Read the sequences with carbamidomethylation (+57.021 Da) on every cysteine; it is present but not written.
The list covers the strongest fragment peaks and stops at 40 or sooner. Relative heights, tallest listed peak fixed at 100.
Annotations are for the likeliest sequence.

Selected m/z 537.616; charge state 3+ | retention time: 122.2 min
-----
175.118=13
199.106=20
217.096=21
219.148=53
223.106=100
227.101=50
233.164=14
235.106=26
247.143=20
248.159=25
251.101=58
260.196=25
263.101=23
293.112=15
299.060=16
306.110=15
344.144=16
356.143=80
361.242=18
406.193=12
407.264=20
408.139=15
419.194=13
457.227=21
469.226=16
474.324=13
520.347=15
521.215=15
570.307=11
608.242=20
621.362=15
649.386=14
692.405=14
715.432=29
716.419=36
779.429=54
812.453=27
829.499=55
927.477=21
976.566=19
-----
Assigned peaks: 248.16 y2 +TK, 361.24 y3 +L, 474.32 y4 +I, 621.36 y5 +M[Oxidation], 692.41 y6 +A, 779.43 y7 +S, 715.43 y7-CH4SO, 233.16 a2
Rank 1: LFSP[Oxidation]EEISAM[Oxidation]ILTK
P(correct): 35%
Measured neutral mass: 1609.826 Da

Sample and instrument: The digestion used trypsin. The peptides were measured on Q Exactive.